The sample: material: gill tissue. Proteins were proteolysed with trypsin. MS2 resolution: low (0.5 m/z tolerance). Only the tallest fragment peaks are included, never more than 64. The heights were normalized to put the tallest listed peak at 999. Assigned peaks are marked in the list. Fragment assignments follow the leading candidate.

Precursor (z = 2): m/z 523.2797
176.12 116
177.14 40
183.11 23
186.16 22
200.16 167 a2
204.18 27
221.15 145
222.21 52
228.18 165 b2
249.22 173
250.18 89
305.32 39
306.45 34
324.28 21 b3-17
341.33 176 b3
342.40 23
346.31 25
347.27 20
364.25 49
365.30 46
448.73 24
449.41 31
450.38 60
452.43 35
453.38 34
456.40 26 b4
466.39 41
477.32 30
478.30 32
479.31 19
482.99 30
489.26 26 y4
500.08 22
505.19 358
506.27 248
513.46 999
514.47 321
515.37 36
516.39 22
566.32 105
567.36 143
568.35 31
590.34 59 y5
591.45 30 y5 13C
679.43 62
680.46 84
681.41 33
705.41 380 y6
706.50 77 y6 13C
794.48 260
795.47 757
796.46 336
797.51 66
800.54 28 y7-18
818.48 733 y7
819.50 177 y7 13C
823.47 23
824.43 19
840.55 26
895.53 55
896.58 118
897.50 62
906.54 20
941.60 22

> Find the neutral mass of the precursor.
That works out to 1044.545 Da: (m/z − 1.00728) × 2.

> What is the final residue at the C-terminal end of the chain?
K (lysine).

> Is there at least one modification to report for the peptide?
No modifications to list.

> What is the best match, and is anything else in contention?
NLLDTDLNK [98%]